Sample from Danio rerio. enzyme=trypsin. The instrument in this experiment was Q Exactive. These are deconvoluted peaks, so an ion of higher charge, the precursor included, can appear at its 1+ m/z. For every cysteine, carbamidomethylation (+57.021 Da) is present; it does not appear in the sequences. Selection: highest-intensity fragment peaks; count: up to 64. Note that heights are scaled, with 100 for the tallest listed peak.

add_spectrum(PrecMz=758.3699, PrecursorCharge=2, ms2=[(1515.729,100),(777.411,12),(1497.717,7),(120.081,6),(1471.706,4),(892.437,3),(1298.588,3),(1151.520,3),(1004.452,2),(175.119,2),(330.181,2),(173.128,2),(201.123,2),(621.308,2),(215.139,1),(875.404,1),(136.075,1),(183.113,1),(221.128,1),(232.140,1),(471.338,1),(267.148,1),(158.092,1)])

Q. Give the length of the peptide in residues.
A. 12 residues in total.

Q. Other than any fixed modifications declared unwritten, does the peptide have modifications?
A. None to report.

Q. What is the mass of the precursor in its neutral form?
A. 1514.725 Da, found by subtracting 1.00728 from the m/z and multiplying the difference by 2.

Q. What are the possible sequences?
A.
1. VTFFEDRNFQGR, 99%

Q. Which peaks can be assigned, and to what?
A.
175.119	y1
232.140	y2
621.308	y5
777.411	y6
892.437	y7
201.123	b2
158.092	y1-NH3
875.404	y7-NH3
1004.452	y8-NH3
1151.520	y9-NH3
1298.588	y10-NH3
183.113	b2-H2O
330.181	b3-H2O
173.128	a2
1515.729	p
120.081	immonium F

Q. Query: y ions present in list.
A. y1, y2, y5, y6 and y7.

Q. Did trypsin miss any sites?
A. Missed cleavage count: 1; located after R7.

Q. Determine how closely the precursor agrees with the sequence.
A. The computed m/z is 758.3706; the error is therefore -0.9 ppm.